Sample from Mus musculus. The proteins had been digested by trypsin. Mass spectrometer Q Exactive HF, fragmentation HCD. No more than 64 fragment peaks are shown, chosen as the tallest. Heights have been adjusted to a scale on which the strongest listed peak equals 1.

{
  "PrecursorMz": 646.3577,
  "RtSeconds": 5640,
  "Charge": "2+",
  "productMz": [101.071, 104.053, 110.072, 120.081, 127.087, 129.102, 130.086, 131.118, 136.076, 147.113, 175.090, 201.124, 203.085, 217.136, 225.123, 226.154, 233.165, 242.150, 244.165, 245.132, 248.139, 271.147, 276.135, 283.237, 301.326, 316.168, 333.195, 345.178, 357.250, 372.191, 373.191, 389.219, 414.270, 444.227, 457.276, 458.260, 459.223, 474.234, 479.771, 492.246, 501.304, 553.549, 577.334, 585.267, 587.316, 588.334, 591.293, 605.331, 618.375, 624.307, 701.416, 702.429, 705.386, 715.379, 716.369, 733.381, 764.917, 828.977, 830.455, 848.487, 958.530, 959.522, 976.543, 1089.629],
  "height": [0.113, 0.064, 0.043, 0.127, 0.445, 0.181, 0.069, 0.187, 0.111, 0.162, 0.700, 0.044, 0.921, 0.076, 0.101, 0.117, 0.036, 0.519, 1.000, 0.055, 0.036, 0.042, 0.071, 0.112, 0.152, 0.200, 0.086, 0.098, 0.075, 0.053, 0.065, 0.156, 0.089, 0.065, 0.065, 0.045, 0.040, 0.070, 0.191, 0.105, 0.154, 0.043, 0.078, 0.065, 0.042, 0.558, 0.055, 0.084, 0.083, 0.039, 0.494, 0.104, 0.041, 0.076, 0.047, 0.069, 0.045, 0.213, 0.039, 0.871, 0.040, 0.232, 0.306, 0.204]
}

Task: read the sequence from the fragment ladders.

The neutral mass is 1290.701 Da for the 2+ precursor at m/z 646.3577.

Starting from water plus a proton (19.018), the y series reads from the C-terminus:
y1 147.113: +128.095 = K
y2 244.165: +97.052 = P
y3 357.250: +113.085 = L/I
y4 414.270: +57.020 = G
y5 501.304: +87.034 = S
y6 588.334: +87.030 = S
y7 701.416: +113.082 = L/I
y8 848.487: +147.071 = F
y9 976.543: +128.056 = Q
y10 1089.629: +113.086 = L/I
Whole peptide (MH+) minus the last y ion: 202.08 = a gap that could be A + M, or C + V, or T + T

Start at 1.007 (a proton) and follow the b series from the N-terminus:
b2 203.085: +202.078 = a gap that could be A + M, or C + V, or D + S, or T + T
b3 316.168: +113.083 = L/I
b4 444.227: +128.059 = Q
b5 591.293: +147.066 = F

Together the steps give [202.078 Da]LQFLSSGLPK, with each open stretch written as its mass. Mass does not tell L from I, so L stands for either.

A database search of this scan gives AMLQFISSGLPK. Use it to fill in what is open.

The gap of 202.078 is AM, calculated 202.078.
Peptide mass: 1290.701 Da (calculated).

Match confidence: 99%
Ions assigned: {"101.071": "imm(Q)", "104.053": "imm(M)", "120.081": "imm(F)", "129.102": "y1-H2O", "130.086": "y1-NH3", "147.113": "y1", "175.090": "a2", "201.124": "internal IS", "203.085": "b2", "217.136": "internal ML-CO", "226.154": "y2-H2O", "242.150": "internal LQ", "244.165": "y2", "245.132": "internal ML", "248.139": "internal QF-CO", "276.135": "internal QF", "316.168": "b3", "345.178": "internal ISSG", "357.250": "y3", "373.191": "internal MLQ", "389.219": "internal LQF", "414.270": "y4", "444.227": "b4", "479.771": "y9-H2O(2+)", "501.304": "y5", "588.334": "y6", "591.293": "b5", "701.416": "y7", "848.487": "y8", "958.530": "y9-H2O", "959.522": "y9-NH3", "976.543": "y9", "1089.629": "y10"}